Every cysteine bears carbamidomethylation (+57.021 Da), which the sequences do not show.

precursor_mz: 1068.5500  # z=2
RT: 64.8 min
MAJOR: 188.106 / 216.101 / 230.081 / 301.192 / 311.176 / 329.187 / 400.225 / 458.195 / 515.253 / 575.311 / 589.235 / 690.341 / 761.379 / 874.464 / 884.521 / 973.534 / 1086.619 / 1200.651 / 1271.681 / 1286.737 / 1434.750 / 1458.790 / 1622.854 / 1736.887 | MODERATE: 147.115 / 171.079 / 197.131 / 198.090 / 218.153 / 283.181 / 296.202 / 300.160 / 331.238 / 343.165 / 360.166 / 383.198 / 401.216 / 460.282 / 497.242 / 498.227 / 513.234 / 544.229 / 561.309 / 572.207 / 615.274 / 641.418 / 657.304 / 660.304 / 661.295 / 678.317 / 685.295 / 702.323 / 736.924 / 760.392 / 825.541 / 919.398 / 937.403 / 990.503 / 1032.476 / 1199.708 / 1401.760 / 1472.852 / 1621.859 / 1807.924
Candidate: NTLADYGDSLIVIADDEIAK (0.99)
Mods: none; Theoretical neutral mass: 2135.0634 Da; Precursor error: +10.3 ppm; Share of listed intensity explained: 67%; Precursor neutral mass: 2135.085 Da
Explained peaks: y1 147.115; y2 218.153; y3 331.238; y4 460.282; y5 575.311; y6 690.341; y7 761.379; y8 874.464; y9 973.534; y10 1086.619; y11 1199.708; y12 1286.737; y13 1401.760; y14 1458.790; y15 1621.859; y16 1736.887; y17 1807.924; b2 216.101; b3 329.187; b4 400.225; b5 515.253; b6 678.317; b9 937.403; b2-H2O 198.090; b3-H2O 311.176; b4-NH3 383.198; b5-H2O 497.242; b5-NH3 498.227; b6-H2O 660.304; b6-NH3 661.295; b9-H2O 919.398; b10-H2O 1032.476; a2 188.106; a3 301.192; int(LAD) 300.160; y15 M+1 1622.854

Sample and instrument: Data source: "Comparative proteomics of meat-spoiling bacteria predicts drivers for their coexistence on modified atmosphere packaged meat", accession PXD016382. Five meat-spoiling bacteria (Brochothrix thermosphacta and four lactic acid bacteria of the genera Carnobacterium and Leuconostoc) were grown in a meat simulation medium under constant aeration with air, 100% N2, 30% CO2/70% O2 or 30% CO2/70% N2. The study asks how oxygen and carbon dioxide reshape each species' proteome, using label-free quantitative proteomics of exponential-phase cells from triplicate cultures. Conditions of this sample: material: bacterial cells; medium: meat simulation medium; time: exponential growth phase. The protein sample was treated with trypsin for digestion. Acquired on Q Exactive HF-X with HCD.